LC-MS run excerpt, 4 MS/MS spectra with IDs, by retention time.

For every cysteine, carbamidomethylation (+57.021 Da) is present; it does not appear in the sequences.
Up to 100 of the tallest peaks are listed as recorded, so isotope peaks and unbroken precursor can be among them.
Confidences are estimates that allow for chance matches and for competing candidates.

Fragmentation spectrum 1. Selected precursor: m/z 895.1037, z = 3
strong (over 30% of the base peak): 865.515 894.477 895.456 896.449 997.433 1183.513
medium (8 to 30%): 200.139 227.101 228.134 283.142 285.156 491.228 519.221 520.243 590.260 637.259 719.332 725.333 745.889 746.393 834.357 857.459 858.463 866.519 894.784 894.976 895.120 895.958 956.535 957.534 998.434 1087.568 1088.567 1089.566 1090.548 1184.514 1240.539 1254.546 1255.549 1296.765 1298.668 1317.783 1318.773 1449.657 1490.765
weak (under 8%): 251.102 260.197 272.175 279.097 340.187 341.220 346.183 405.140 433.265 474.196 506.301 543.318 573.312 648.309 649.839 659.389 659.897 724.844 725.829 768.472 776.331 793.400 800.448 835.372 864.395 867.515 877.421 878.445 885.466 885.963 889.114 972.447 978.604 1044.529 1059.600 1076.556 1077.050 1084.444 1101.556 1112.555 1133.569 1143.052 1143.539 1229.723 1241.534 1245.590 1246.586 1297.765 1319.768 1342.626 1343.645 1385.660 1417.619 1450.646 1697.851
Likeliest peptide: EVHSAGDSVSDVGPASVMVGNIVQGNR as its M+2 isotope, 90%
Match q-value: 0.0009
Peak labels: b12+ = 1183.513; y8+ = 857.459; b12+ iso1 = 1184.514; y10+ = 1087.568; y10+ iso1 = 1088.567; y8+ iso1 = 858.463; y9+ = 956.535; b13+ = 1240.539; y10+ iso2 = 1089.566; y9+ iso1 = 957.534; y5+ = 573.312; b11+ = 1084.444; b13+ iso1 = 1241.534; b9-H2O+ = 864.395; y7+ = 800.448; y3+ = 346.183; b26-NH3++ = 1245.590

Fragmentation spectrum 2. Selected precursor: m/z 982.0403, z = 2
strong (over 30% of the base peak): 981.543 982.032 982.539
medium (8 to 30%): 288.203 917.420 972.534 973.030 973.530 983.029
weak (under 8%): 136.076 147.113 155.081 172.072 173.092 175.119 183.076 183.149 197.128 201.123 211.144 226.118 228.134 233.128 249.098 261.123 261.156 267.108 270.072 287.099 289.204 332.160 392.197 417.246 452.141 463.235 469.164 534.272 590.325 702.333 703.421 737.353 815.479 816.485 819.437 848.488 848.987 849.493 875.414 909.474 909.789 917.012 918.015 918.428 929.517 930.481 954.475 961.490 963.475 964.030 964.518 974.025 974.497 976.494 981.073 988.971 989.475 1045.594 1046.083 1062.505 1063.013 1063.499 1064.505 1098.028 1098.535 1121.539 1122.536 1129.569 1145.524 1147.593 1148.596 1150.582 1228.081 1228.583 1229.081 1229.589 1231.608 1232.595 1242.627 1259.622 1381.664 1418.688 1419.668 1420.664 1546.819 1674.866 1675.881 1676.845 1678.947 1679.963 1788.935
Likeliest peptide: EHPLLLSIEDRLEEIR as its M+1 isotope, 99%
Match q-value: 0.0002
Peak labels: prec-H2O++ iso1 = 973.030; prec-H2O++ = 972.534; prec-H2O++ iso2 = 973.530; y2+ = 288.203; y1+ = 175.119; y15++ = 917.012; y6+ = 815.479; y14++ = 848.488; y14++ iso1 = 848.987; b14+ = 1674.866; b2+ = 267.108; prec-H2O++ iso3 = 974.025; b10+ = 1147.593; b14+ iso1 = 1675.881; y3+ = 417.246; y6+ iso1 = 816.485; b10+ iso1 = 1148.596; b2-H2O+ = 249.098; y14-NH3+ = 1678.947; y10-NH3+ = 1242.627; y14-NH3+ iso1 = 1679.963; y14++ iso2 = 849.493; y7+ = 930.481; b6+ = 703.421; b5+ = 590.325; y2+ iso1 = 289.204; b10-H2O+ = 1129.569

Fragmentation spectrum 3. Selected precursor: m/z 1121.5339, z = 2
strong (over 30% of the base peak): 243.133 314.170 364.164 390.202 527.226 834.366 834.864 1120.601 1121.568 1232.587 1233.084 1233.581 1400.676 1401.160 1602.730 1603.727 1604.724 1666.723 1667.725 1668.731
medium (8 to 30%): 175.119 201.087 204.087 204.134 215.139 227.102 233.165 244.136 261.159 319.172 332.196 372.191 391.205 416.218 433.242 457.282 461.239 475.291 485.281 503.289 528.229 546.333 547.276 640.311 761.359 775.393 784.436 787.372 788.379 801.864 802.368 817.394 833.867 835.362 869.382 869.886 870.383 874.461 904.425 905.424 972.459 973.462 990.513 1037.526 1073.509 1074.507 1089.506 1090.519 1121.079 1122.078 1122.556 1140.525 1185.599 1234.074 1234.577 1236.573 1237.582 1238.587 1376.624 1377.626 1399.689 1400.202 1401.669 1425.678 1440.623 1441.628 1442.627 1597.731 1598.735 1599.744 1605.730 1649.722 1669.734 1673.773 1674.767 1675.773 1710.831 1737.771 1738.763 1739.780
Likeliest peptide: IDTNSLGDSTEAYVEVLDGSR as its M+1 isotope, 85%
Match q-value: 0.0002
Peak labels: y15+ = 1597.731; y15+ iso1 = 1598.735; y1+ = 175.119; y3+ = 319.172; y8+ = 874.461; y9+ = 1037.526; y7+ = 775.393; y13+ = 1425.678; y15+ iso2 = 1599.744

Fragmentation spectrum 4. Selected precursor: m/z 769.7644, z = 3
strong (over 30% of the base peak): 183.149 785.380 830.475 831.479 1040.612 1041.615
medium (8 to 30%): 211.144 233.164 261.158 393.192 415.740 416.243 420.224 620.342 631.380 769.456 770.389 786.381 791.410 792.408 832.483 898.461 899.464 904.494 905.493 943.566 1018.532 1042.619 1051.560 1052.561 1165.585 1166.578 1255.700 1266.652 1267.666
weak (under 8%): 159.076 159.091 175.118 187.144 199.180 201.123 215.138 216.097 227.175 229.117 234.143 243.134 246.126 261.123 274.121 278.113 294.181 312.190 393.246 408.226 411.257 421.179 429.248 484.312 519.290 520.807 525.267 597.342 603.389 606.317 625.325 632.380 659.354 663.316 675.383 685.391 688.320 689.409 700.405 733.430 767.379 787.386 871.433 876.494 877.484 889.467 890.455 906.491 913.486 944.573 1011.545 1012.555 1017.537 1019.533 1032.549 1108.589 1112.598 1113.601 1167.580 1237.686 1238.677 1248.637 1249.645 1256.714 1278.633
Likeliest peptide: KIELFCIFGGTPLPLTVWSK as its M+1 isotope, 99%
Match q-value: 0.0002
Peak labels: y7+ = 830.475; y9+ = 1040.612; y7+ iso1 = 831.479; y9+ iso1 = 1041.615; int. PL-CO = 183.149; b7+ = 904.494; int. LF = 261.158; y7++ = 415.740; int. PL = 211.144; b7+ iso1 = 905.493; b6+ = 791.410; int. LF-CO = 233.164; y3+ = 420.224; y5+ = 620.342; b5+ = 631.380; b11+ = 1266.652; b6+ iso1 = 792.408; y7++ iso1 = 416.243; b8+ = 1051.560; y9+ iso2 = 1042.619; y7+ iso2 = 832.483; y8+ = 943.566; b11+ iso1 = 1267.666; b8+ iso1 = 1052.561; y12+ = 1255.700; a5+ = 603.389; int. TPL-H2O = 294.181; y6+ = 733.430; int. LT = 215.138; b7+ iso2 = 906.491; b11-H2O+ = 1248.637; y4+ = 519.290; y2+ = 234.143; b11-H2O+ iso1 = 1249.645; int. CI = 274.121; y12-H2O+ = 1237.686; b9+ = 1108.589; b4+ = 484.312; imm W = 159.091; int. CI-CO = 246.126; a7+ = 876.494; y12+ iso1 = 1256.714; y8+ iso1 = 944.573; int. PLTVW = 597.342; y9++ = 520.807; int. IE = 243.134; int. TPL = 312.190; int. TV = 201.123; int. GGT = 216.097; int. GT = 159.076; int. PLTV = 411.257; b5+ iso1 = 632.380; int. LT-CO = 187.144

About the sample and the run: Taxonomy: Nasonia vitripennis. Digested with trypsin. The mass spectrometer used for acquisition was Q Exactive HF.